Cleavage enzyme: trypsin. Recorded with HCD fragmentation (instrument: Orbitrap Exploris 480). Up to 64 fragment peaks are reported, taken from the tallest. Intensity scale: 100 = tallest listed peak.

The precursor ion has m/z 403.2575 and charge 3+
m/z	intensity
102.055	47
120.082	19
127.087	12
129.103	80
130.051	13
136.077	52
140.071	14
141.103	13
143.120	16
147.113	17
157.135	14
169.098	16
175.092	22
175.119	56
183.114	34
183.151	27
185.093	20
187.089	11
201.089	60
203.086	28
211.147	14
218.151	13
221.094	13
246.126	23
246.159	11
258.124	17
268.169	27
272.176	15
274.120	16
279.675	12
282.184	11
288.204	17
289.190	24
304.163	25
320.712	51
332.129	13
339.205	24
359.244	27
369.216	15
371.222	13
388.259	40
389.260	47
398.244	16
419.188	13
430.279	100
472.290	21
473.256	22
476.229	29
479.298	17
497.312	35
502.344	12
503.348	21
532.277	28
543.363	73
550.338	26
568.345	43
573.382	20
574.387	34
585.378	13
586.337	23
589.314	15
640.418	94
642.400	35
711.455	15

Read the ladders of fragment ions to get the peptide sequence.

The precursor ion (m/z 403.2575, charge 3+) has a neutral mass of 1206.751 Da.

The y ladder begins at 19.018 (water plus a proton) and is read from the C-terminus:
y1 175.119: +156.101 = R
y2 246.159: +71.040 = A
y3 359.244: +113.085 = L/I
y4 430.279: +71.035 = A
y5 543.363: +113.084 = L/I
y6 640.418: +97.055 = P
y7 711.455: +71.037 = A
Remaining mass between the last y ion and MH+: 496.30 = an open gap

Stepping through the b ions from the N-terminus, beginning from a proton (1.007):
b ion 398.244: +397.237 = an open gap
b ion 497.312: +99.068 = V
b ion 568.345: +71.033 = A

So far the sequence reads [397.237 Da]VAPLALAR, with masses in place of the unread parts. Read L as L or I.

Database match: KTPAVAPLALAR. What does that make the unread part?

KTPA weighs 397.233, for the gap of 397.237.
Whole peptide: calculated 1206.745 Da, measured 1206.751.

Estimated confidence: 99%
Identified fragments: y4 = 430.279 | y6 = 640.418 | y5 = 543.363 | y1 = 175.119 | y6++ = 320.712 | b6 = 568.345 | b5 = 497.312 | int PAV = 268.169 | y3 = 359.244 | b6-H2O = 550.338 | int PAVA = 339.205 | b5-H2O = 479.298 | b4 = 398.244 | y7 = 711.455 | int TPAV = 369.216 | y2 = 246.159 | int APL = 282.184